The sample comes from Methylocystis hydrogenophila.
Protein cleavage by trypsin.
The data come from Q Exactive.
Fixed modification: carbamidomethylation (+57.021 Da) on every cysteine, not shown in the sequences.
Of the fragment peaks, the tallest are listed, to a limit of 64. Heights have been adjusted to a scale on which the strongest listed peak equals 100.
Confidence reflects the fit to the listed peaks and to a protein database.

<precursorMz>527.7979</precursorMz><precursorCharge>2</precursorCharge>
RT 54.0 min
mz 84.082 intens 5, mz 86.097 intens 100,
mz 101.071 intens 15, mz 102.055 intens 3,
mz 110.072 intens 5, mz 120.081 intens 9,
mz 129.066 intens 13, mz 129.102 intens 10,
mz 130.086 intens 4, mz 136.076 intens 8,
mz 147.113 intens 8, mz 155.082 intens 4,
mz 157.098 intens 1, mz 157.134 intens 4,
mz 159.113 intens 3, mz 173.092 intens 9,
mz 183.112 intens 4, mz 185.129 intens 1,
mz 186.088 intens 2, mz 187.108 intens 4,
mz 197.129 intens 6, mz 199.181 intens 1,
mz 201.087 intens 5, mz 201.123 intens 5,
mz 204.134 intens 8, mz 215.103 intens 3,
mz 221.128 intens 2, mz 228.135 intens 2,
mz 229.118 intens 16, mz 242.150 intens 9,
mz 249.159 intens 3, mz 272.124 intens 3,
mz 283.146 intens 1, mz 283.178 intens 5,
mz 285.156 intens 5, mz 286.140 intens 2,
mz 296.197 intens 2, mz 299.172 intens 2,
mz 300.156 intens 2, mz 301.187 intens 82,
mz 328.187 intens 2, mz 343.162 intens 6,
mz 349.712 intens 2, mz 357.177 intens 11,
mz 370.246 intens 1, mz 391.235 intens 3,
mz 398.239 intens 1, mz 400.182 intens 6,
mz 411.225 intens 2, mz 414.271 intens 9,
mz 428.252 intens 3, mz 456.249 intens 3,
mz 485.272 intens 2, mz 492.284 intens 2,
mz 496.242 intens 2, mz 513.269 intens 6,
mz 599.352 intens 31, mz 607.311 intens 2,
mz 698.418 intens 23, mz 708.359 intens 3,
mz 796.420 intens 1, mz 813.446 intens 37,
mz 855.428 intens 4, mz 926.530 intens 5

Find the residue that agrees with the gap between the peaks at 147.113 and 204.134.
The peaks are 57.021 apart, matching glycine (G) with residue mass 57.021.

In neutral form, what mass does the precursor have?
1053.581 Da, found by subtracting 1.00728 from the m/z and multiplying the difference by 2.

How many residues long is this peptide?
It has 11 residues.

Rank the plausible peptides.
GALDVANLPGK
Estimated confidence: confident

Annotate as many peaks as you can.
ion	m/z
imm K-NH3	84.082
imm L/I	86.097
a2	101.071
b2	129.066
y1-H2O	129.102
y1-NH3	130.086
y1	147.113
internal-PG	155.082
internal-AL-CO	157.134
internal-AL	185.129
internal-AN	186.088
y2-NH3	187.108
internal-LD-CO	201.123
y2	204.134
internal-DV	215.103
internal-NL	228.135
internal-LD	229.118
b3	242.150
y3-H2O	283.178
internal-VAN	285.156
internal-DVA	286.140
internal-ANL	299.172
internal-ALD	300.156
y3	301.187
internal-LDV	328.187
y7²⁺	349.712
b4	357.177
internal-VANL	398.239
internal-DVAN	400.182
y4	414.271
a5	428.252
b5	456.249
y6	599.352
y7	698.418
y8-NH3	796.420
y8	813.446
y9	926.530
Probable second peptide in the scan: AEFTDTPFK, 2+, precursor 528.26. Ions: b2 201.087, y3 391.235, y4 492.284, y5 607.311, y6 708.359, y7 855.428